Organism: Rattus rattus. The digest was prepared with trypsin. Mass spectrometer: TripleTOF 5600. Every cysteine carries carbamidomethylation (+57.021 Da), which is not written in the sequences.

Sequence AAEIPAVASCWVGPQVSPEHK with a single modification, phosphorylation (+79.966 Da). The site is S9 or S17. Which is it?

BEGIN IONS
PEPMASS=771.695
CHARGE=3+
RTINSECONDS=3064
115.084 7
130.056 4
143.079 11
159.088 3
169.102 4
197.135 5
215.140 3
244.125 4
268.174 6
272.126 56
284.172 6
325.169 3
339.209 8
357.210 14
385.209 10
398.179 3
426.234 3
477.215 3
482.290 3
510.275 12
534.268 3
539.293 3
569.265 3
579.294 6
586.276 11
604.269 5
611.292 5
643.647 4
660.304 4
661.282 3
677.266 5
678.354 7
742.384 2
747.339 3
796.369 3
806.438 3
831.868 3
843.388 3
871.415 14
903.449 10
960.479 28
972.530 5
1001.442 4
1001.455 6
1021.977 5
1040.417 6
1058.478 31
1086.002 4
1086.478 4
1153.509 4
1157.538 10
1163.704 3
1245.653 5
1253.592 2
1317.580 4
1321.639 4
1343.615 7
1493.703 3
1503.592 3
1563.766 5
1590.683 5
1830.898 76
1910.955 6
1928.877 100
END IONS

Answer: S17 (AAEIPAVASCWVGPQVS(ph)PEHK). y9 at 1058.478, y10 at 1157.538 and y11 at 1343.615: consistent with S17, not with S9.

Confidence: near certain, 99%
Marked peaks: a2 = 115.084 | b2 = 143.079 | b3 = 272.126 | y2 = 284.172 | b4 = 385.209 | int. PAVAS = 426.234 | y4 = 510.275 | y5-H3PO4 = 579.294 | y5 = 677.266 | y6-H3PO4 = 678.354 | y8 = 1001.442 | y9 = 1058.478 | y19^2 = 1086.002 | y10 = 1157.538 | y11-H3PO4 = 1245.653 | y11 = 1343.615 | y13 = 1590.683 | y17-H3PO4 = 1830.898 | y17 = 1928.877